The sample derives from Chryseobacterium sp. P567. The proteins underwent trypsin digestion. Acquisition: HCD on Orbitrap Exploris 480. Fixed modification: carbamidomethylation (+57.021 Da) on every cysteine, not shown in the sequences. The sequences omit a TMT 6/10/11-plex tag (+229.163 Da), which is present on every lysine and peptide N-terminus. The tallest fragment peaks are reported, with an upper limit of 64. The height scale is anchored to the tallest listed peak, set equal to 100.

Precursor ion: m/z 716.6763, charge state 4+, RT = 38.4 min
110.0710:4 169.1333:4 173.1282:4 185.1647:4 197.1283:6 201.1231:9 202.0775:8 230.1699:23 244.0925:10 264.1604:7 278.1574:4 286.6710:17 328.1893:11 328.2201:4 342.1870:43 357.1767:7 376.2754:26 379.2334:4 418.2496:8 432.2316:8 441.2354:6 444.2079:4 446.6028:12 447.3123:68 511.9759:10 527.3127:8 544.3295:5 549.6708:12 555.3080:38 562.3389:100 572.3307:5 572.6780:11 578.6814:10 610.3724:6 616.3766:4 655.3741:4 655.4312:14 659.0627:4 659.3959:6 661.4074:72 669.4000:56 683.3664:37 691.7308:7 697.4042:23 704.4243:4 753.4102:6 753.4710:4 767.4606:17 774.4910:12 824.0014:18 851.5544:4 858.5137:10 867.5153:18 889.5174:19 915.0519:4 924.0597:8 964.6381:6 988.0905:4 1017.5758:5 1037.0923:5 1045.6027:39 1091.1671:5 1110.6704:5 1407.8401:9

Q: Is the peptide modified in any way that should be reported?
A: Negative.

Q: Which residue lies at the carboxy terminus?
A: Lysine (K).

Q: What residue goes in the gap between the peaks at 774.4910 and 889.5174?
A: The spacing comes out at 115.0264. That corresponds to aspartate (D), residue mass 115.0269.

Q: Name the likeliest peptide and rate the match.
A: TSHQPTVKPVISLQDIVDAK
Estimated probability: 0.99
Other possibilities: none

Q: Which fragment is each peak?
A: y1 376.2754; y2 447.3123; y3 562.3389; y4 661.4074; y5 774.4910; y6 889.5174; y7 1017.5758; y16(2+) 1091.1671; b2 418.2496; b3 555.3080; b3(2+) 278.1574; b4 683.3664; b4(2+) 342.1870; b6(2+) 441.2354; b8(2+) 669.4000; b8(3+) 446.6028; b10(2+) 767.4606; b10(3+) 511.9759; b11(2+) 824.0014; b11(3+) 549.6708; b12(2+) 867.5153; b12(3+) 578.6814; b13(2+) 924.0597; b13(3+) 616.3766; b14(2+) 988.0905; b14(3+) 659.0627; b15(2+) 1045.6027; b15(3+) 697.4042; y3-H2O 544.3295; y5-NH3(2+) 379.2334; b6-H2O(2+) 432.2316; b12-H2O(2+) 858.5137; b13-H2O(2+) 915.0519; b15-NH3(2+) 1037.0923; a3 527.3127; a4 655.3741; internal PV-CO 169.1333; internal TV-CO 173.1282; internal PV 197.1283; internal TV 201.1231; internal QD 244.0925; internal LQD 357.1767; internal SLQD 444.2079; internal PTVK 655.4312; internal PTVKPV 851.5544; imm H 110.0710; tag ion 230.1699; b14(3+) iso1 659.3959

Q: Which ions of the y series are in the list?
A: y1, y2, y3, y4, y5, y6, y7 and y16.